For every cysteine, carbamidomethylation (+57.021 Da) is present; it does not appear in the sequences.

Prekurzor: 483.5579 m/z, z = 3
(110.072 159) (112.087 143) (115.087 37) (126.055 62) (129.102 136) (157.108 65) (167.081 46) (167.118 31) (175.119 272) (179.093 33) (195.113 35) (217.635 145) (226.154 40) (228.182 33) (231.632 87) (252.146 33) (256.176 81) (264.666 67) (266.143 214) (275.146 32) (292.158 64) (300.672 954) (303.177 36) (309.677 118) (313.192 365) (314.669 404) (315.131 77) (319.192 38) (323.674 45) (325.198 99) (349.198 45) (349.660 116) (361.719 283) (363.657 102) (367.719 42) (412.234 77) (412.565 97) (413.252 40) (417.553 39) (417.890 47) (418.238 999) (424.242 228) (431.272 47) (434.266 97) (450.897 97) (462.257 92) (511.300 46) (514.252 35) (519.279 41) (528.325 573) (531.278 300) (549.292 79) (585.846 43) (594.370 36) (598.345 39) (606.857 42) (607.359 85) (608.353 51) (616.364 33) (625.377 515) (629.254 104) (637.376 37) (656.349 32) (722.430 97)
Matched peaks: 175.119: y1 +R | 303.177: y2 +Q | 431.272: y3 +K | 528.325: y4 +P | 264.666: y4²⁺ | 625.377: y5 +P | 313.192: y5²⁺ | 722.430: y6 +P | 361.719: y6²⁺ | 256.176: b2 +RV | 157.108: y1-H2O | 511.300: y4-NH3 | 608.353: y5-NH3 | 325.198: b3-H3PO4 | 462.257: b4-H3PO4 | 231.632: b4-H3PO4²⁺ | 629.254: b5-H3PO4 | 315.131: b5-H3PO4²⁺ | 363.657: b6-H3PO4²⁺ | 228.182: a2 | 450.897: parent-H3PO4³⁺ | 110.072: imm(H) | 112.087: imm(R-NH3)
Best match: RVS[+79.9663]HS[+79.9663]PPPKQR (confidence 99%)
Bond coverage: 7 of 10; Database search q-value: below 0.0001; Order taken from the database: R1-V2, S3-S5

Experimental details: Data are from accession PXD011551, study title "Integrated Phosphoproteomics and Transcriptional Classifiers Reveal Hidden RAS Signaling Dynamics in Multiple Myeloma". Organism(s): Homo sapiens. Sample conditions: health: multiple myeloma; strain: AMO-1; extract: phosphopeptide enrichment (Fe3+-IMAC). Enzyme used for proteolysis: trypsin. The fragmentation method was HCD, and the measurements were made on Q Exactive Plus.